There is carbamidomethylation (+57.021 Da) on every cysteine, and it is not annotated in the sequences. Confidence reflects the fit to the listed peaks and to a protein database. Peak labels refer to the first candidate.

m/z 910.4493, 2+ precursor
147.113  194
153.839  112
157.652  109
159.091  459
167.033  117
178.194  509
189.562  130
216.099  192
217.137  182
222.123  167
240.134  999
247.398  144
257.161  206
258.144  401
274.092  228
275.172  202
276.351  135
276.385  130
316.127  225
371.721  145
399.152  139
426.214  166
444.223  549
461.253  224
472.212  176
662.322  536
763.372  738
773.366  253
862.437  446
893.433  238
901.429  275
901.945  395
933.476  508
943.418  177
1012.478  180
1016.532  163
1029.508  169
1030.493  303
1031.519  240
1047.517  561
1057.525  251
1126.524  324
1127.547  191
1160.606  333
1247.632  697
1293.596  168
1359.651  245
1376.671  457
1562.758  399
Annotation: y1 (147.113), immonium W (159.091), b2-18 (240.134), y2-18 (257.161), b2 (258.144), y2 (275.172), internal WE (316.127), b3-18 (426.214), b3 (444.223), y3 (461.253), y5 (662.322), y6 (763.372), b13(2+) (773.366), y7 (862.437), p-17(2+) (901.945), y8 (933.476), y9-18 (1029.508), y9-17 (1030.493), y9 (1047.517), b9 (1057.525), y10 (1160.606), y11 (1247.632), b12 (1359.651), y12 (1376.671), y13 (1562.758)
Peptide call: EKWESLNAVTSNWQK (secure)
Formula: C81H122N22O26
Explained intensity: 68%
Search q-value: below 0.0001
From protein: Utrophin (UTRN, P46939)
Position in protein: 2670-2684
Neutral mass: 1818.884 Da
Residues whose order the peaks leave open: E1-K2, S11-N12

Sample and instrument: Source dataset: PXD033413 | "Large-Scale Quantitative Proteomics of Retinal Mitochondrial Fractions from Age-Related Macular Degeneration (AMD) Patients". The sample was prepared from Homo sapiens. The sample: material: retinal pigment epithelium, organelle-enriched fraction; clinical group: early AMD (Minnesota Grading System stage 2). Protein digestion was performed with trypsin. Measured on Orbitrap Fusion Lumos.